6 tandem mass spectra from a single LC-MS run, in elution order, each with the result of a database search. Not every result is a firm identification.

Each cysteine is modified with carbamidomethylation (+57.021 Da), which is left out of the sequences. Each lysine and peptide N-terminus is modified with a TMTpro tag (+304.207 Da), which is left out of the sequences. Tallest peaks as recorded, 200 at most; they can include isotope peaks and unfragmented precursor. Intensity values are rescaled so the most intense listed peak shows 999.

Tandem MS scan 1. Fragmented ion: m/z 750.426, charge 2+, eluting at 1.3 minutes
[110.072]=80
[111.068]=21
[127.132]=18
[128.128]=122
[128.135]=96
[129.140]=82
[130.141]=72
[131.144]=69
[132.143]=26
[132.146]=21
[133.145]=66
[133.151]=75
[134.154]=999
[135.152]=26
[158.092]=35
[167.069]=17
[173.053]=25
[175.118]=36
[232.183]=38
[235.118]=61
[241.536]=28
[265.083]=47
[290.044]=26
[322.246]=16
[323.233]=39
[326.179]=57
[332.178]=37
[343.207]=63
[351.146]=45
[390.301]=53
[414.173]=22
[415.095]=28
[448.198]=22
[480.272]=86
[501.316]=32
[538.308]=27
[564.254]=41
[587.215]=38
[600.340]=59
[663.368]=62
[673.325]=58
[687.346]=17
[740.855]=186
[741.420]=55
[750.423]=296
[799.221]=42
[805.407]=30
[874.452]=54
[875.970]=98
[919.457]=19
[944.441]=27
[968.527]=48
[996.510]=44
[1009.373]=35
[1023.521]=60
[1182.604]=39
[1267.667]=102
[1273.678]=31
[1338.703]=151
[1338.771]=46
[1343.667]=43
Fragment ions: nothing assigned
Best match: no reliable match

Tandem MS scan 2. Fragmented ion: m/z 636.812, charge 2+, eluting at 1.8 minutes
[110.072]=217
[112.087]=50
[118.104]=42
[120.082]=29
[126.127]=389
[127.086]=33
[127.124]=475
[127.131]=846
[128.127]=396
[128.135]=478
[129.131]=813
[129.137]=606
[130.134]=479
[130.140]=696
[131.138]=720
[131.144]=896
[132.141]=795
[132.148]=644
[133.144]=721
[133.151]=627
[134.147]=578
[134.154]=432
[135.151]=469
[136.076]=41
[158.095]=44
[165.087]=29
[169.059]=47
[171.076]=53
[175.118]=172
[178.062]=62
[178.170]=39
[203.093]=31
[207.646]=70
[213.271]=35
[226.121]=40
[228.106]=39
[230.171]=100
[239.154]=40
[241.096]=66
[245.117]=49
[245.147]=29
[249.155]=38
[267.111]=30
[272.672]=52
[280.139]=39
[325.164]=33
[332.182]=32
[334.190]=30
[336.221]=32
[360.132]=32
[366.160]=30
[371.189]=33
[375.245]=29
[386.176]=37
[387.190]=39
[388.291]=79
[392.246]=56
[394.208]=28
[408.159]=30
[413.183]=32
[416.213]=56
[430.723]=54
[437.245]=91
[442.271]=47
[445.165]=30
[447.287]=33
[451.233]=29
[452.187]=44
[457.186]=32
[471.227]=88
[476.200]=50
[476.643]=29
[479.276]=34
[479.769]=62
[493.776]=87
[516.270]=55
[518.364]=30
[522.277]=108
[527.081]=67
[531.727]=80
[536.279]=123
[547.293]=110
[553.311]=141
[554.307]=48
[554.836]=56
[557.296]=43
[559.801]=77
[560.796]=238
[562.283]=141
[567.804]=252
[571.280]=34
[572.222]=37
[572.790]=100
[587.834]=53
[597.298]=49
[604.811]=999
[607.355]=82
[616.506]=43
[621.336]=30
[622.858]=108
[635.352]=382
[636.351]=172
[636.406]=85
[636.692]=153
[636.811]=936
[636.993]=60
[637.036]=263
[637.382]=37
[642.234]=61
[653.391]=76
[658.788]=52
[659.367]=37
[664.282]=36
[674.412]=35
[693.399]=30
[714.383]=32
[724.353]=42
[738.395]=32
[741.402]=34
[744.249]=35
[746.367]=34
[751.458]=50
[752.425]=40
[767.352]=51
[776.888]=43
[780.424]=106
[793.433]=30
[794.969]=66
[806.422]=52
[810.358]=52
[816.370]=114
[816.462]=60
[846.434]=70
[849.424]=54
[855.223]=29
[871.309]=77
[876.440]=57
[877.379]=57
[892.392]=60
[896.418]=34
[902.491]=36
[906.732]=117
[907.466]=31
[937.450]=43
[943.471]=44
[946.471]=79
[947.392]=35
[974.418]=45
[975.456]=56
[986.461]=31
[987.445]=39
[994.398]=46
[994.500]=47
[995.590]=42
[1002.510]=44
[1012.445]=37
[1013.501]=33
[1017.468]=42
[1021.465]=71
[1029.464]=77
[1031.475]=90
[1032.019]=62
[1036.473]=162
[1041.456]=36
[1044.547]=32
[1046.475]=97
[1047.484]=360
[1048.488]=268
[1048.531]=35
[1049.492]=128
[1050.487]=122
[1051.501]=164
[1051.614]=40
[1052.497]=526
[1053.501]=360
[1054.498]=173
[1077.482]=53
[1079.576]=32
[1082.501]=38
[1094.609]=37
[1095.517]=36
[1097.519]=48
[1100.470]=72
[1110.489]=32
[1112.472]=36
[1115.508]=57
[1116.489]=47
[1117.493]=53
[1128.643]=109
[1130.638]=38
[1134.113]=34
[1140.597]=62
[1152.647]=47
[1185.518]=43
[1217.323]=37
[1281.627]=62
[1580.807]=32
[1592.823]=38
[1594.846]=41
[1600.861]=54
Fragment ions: nothing assigned
Best match: no peptide assigned

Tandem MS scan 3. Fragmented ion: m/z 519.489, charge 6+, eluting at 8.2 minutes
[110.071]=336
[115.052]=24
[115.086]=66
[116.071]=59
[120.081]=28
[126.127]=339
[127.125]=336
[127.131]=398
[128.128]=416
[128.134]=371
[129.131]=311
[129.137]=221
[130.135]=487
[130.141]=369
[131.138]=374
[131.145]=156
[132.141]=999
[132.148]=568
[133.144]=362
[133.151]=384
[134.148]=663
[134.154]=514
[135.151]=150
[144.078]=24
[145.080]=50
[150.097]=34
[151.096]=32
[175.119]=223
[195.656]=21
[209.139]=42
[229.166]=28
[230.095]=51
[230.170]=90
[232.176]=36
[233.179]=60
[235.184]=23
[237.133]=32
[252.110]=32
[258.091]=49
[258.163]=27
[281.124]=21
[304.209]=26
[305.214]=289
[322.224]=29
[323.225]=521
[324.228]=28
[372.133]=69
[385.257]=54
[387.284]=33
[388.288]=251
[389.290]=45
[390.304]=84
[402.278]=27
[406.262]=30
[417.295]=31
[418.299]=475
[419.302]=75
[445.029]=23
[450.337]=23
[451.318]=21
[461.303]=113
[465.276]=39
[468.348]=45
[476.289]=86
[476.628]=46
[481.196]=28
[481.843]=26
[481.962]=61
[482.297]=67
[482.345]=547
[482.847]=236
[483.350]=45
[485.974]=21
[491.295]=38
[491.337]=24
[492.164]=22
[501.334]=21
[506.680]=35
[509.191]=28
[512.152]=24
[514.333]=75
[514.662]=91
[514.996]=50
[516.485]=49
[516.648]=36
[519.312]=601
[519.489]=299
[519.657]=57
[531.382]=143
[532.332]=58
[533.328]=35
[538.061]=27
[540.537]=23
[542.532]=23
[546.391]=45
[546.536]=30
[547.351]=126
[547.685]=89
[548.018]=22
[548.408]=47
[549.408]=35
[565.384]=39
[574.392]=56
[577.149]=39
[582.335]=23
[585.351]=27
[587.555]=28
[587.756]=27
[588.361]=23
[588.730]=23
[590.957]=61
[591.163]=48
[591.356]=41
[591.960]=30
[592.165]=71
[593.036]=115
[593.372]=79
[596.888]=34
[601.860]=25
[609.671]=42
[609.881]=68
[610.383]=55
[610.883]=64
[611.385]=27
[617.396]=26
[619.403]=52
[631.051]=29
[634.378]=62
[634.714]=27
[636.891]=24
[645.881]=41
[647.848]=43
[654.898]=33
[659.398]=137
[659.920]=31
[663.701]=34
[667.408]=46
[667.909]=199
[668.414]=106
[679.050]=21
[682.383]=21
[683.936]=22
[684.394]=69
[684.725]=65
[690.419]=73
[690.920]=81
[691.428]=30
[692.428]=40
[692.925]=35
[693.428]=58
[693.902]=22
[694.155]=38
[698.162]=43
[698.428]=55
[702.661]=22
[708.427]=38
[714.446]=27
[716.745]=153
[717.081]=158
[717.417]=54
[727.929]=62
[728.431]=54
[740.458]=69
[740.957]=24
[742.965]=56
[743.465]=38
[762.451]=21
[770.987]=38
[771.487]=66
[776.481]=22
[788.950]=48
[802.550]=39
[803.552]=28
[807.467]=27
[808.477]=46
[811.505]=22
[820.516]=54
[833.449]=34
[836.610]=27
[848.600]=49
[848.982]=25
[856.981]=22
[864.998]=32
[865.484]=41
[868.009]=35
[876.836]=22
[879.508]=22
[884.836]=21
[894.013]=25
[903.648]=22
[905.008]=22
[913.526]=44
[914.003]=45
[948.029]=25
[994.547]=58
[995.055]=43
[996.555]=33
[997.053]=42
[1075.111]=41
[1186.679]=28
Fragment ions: nothing assigned
Best match: unknown

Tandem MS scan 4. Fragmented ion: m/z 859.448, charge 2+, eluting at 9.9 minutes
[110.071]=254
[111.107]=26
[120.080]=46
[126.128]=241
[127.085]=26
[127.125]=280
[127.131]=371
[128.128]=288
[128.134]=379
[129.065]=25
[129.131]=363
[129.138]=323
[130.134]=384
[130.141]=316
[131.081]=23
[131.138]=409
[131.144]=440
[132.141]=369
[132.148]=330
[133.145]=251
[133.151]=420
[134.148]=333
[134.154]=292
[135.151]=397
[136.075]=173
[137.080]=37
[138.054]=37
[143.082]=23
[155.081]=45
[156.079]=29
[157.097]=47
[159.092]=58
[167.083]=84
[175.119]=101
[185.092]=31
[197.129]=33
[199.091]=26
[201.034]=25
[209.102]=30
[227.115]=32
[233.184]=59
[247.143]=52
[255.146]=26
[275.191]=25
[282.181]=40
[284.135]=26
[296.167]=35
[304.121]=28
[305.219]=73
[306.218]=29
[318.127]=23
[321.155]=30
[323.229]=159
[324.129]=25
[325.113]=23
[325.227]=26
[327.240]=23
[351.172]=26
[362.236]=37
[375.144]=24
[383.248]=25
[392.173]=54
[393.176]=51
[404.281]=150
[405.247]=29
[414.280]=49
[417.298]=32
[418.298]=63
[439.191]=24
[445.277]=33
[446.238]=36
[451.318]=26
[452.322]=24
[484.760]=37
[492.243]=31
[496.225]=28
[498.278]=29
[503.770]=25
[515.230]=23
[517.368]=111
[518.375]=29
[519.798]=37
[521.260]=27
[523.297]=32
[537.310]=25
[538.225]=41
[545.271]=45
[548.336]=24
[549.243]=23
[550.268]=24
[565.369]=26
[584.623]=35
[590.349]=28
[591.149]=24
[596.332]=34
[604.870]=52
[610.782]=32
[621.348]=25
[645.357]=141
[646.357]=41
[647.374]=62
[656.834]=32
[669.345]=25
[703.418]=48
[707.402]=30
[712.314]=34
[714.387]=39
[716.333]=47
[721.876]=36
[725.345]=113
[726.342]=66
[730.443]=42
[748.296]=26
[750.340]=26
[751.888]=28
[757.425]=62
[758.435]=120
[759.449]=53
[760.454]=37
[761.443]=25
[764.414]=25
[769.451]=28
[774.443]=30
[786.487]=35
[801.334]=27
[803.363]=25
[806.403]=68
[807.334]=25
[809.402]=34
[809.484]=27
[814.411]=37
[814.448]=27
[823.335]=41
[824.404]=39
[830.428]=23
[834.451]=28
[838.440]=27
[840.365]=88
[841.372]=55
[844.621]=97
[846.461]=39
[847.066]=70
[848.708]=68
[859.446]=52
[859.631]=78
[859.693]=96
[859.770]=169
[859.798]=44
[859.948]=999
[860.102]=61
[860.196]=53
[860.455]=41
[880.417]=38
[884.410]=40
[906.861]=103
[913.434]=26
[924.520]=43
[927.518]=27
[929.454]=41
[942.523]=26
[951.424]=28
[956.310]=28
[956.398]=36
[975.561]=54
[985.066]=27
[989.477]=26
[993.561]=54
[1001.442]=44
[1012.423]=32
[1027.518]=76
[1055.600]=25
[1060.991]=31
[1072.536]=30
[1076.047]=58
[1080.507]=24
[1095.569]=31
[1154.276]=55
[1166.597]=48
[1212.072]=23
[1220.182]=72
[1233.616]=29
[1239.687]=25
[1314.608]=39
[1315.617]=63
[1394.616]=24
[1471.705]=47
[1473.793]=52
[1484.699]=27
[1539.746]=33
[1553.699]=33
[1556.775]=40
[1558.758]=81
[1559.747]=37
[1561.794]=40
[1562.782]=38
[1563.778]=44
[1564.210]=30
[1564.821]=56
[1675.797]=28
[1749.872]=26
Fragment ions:
| m/z | ion |
|---|---|
| 175.119 | y1 |
| 392.173 | y3 |
| 725.345 | y6 |
| 840.365 | y7 |
| 1314.608 | y11 |
| 404.281 | b1 |
| 517.368 | b2 |
| 993.561 | b6 |
| 318.127 | y2-NH3 |
| 375.144 | y3-NH3 |
| 823.335 | y7-NH3 |
| 975.561 | b6-H2O |
| 859.446 | p²⁺ |
| 120.080 | F immonium |
| 136.075 | Y immonium |
| 126.128 | reporter ion |
| 127.125 | reporter ion |
| 127.131 | reporter ion |
| 128.128 | reporter ion |
| 128.134 | reporter ion |
| 129.131 | reporter ion |
| 129.138 | reporter ion |
| 130.134 | reporter ion |
| 130.141 | reporter ion |
| 131.138 | reporter ion |
| 131.144 | reporter ion |
| 132.141 | reporter ion |
| 132.148 | reporter ion |
| 133.145 | reporter ion |
| 133.151 | reporter ion |
| 134.148 | reporter ion |
| 134.154 | reporter ion |
| 135.151 | reporter ion |
| 137.080 | Y immonium+i |
| 518.375 | b2+i |
| 726.342 | y6+i |
| 841.372 | y7+i |
Best match: VIFVDDYAVGCR
Probability correct: 0.65
Alternative assignments: something unlisted (0.35)

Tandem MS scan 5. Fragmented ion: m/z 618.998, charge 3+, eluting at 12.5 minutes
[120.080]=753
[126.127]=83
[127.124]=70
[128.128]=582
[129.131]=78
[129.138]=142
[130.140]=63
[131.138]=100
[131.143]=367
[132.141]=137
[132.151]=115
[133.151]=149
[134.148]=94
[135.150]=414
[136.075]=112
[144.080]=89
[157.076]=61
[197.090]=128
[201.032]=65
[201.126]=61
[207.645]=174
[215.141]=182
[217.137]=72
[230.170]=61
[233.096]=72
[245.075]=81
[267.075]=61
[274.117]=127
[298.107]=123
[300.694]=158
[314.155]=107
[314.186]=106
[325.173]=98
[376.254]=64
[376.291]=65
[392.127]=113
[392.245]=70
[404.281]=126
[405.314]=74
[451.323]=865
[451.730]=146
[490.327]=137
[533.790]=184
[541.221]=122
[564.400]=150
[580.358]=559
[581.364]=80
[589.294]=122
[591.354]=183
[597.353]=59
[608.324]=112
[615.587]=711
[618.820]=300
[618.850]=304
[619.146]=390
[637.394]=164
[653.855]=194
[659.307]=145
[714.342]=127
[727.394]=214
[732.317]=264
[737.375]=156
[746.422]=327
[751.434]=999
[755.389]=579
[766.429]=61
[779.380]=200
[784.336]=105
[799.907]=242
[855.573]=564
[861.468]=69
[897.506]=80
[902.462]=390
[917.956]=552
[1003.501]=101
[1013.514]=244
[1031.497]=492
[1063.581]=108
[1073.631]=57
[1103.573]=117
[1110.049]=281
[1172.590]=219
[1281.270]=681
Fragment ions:
| m/z | ion |
|---|---|
| 451.323 | y1 |
| 580.358 | y2 |
| 392.245 | b1 |
| 608.324 | b3 |
| 755.389 | b4 |
| 902.462 | b5 |
| 1031.497 | b6 |
| 737.375 | b4-H2O |
| 727.394 | a4 |
| 1003.501 | a6 |
| 120.080 | F immonium |
| 126.127 | reporter ion |
| 127.124 | reporter ion |
| 128.128 | reporter ion |
| 129.131 | reporter ion |
| 129.138 | reporter ion |
| 130.140 | reporter ion |
| 131.138 | reporter ion |
| 131.143 | reporter ion |
| 132.141 | reporter ion |
| 132.151 | reporter ion |
| 133.151 | reporter ion |
| 134.148 | reporter ion |
| 135.150 | reporter ion |
| 581.364 | y2+i |
Best match: SSEFFEMLEK
Probability correct: 0.90
Alternative assignments: none
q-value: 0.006
Source protein: Rap1 GTPase-activating protein 2 (RAP1GAP2, Q684P5)
Position in protein: 56-65

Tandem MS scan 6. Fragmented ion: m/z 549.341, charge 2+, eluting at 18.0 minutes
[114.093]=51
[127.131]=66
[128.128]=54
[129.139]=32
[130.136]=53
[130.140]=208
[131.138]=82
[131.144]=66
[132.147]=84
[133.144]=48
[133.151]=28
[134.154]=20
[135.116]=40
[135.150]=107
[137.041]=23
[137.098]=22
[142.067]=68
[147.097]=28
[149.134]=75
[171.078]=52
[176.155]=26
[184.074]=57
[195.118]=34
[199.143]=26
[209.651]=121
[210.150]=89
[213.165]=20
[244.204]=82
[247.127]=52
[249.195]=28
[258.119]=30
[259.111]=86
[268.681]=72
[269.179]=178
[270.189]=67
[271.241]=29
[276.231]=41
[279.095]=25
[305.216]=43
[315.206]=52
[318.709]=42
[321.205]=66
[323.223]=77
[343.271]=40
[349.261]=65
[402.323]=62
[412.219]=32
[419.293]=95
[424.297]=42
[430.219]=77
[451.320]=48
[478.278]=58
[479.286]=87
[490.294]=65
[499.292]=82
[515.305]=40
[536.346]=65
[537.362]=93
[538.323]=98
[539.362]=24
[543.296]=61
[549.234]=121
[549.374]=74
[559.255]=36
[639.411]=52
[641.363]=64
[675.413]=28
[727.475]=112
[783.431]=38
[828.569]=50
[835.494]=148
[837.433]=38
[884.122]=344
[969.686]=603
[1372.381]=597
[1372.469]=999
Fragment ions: nothing assigned
Best match: no peptide assigned

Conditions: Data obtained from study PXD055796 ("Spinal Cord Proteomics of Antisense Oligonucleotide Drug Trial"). This sample is of Homo sapiens origin. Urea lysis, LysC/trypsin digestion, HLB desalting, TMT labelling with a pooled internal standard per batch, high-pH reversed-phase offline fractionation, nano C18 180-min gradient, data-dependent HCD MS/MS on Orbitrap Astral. Digested with trypsin. Tandem mass spectra were obtained on Orbitrap Astral by means of HCD fragmentation.